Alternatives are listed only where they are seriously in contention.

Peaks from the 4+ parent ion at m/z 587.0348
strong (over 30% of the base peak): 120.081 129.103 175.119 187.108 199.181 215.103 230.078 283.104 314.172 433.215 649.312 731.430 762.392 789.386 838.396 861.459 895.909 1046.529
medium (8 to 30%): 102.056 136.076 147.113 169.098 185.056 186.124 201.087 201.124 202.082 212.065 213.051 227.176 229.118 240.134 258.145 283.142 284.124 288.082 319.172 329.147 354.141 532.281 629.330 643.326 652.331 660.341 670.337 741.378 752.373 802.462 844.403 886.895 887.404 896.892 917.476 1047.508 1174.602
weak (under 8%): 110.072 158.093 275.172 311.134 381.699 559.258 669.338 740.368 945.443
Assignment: LLDNVDGDAEEKEKEQVNGSR [almost certain, 99%]
Formula: C95H157N29O40 | Calculated monoisotopic mass: 2344.1143 Da | Error: -1.8 ppm | Explained intensity: 41% | Backbone bonds with an ion: 15 of 20 | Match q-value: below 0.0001 | Protein match: Coatomer subunit beta (NCU04404, Q7RZ70) | Protein positions: 491-511 | Stretches of unproven order: D3-N4, G7-D8, A9-E10, G19-S20
What each peak is: 102.056 -> Imm-E, 158.093 -> y1-NH3, 175.119 -> y1, 199.181 -> a2, 227.176 -> b2, 288.082 -> internal DGD, 319.172 -> y3, 329.147 -> internal DNV, 433.215 -> y4, 532.281 -> y5, 559.258 -> y15+++, 652.331 -> y11++, 660.341 -> y6, 670.337 -> b6, 752.373 -> y13++, 789.386 -> y7, 838.396 -> y15++, 886.895 -> y16-H2O++, 887.404 -> y16-NH3++, 895.909 -> y16++, 917.476 -> y8, 945.443 -> y17++, 1046.529 -> y9, 1174.602 -> y10

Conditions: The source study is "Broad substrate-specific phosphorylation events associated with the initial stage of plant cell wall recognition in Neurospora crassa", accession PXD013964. Source species: Neurospora crassa. Experimental condition: strain: FGSC 2489; genotype: wild type; medium: Vogel's salts, pre-grown on 2% sucrose; treatment: D-galacturonic acid + L-rhamnose; dose: 1 mM each; time: 2 minute. Digested with trypsin. Spectra from Q Exactive.